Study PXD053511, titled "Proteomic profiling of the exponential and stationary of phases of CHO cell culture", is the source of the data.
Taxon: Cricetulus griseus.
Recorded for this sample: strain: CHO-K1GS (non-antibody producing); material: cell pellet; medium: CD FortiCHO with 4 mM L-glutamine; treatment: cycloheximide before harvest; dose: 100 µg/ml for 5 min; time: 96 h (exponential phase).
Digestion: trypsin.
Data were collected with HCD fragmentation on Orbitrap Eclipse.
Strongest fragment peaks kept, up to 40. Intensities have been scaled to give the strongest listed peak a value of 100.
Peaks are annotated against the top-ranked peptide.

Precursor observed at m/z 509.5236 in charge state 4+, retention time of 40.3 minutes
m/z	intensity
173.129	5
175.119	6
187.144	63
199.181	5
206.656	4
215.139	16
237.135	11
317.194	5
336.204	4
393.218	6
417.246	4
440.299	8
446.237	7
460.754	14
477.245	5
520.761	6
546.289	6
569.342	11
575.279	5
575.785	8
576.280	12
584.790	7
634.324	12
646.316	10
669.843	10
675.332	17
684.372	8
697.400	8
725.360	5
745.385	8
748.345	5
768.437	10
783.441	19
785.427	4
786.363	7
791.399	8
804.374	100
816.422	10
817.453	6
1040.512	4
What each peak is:
m/z 175.119: y1 +R
m/z 317.194: y3 +AA
m/z 446.237: y4 +E
m/z 575.279: y5 +E
m/z 646.316: y6 +A
m/z 745.385: y7 +V
m/z 816.422: y8 +A
m/z 477.245: y9 2+ +H
m/z 1040.512: y10 +S
m/z 520.761: y10 2+
m/z 584.790: y11 2+ +Q
m/z 634.324: y12 2+ +V
m/z 669.843: y13 2+ +A
m/z 440.299: b4
m/z 569.342: b5 +E
m/z 697.400: b6 +Q
m/z 768.437: b7 +A
m/z 575.785: y11-H2O 2+
m/z 576.280: y11-NH3 2+
m/z 725.360: y14-NH3 2+
Candidate sequences:
  LRGIEQAVQSHAVAEEAAR - firm
Modifications: none; Chemical formula: C85H143N29O29; Calculated monoisotopic mass: 2034.0606 Da; Error: +2.3 ppm; Share of listed intensity explained: 33%; Bond coverage: 14 of 18; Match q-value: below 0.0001; Order not fixed by the main ion series: L1-I4
Probable co-eluting peptide: TIEEELER/2 at m/z 509.76, with b2 215.139, y3 417.246, y4 546.289, y5 675.332, y6 804.374